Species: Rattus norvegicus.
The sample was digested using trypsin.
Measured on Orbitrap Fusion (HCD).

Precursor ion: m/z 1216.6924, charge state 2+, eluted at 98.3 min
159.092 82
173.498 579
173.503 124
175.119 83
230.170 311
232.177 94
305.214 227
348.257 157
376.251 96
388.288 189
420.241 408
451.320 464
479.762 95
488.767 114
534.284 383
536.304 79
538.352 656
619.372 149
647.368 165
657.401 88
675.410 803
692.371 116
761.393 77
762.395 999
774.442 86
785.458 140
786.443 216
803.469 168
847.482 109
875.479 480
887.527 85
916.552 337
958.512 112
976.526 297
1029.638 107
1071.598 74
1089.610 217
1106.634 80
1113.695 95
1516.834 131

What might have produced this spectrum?
(tmtpro)-DNIDITLQWLIQHSK(tmtpro) (confidence 99%)

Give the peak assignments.
y1 (451.320), y2 (538.352), y3 (675.410), y4 (803.469), y5 (916.552), y6 (1029.638), b1 (420.241), b2 (534.284), b3 (647.368), b4 (762.395), b5 (875.479), b6 (976.526), b7 (1089.610), b10 (1516.834), y3-H2O (657.401), y4-H2O (785.458), y4-NH3 (786.443), b6-H2O (958.512), b7-H2O (1071.598), a3 (619.372), a5 (847.482), imm. W (159.092), intact tag (305.214)

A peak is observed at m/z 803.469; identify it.
m/z 803.469: y4, the last 4 residues (QHSK), charge 1+.

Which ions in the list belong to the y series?
y1, y2, y3, y4, y5 and y6.

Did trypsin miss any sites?
Missed cleavages: none.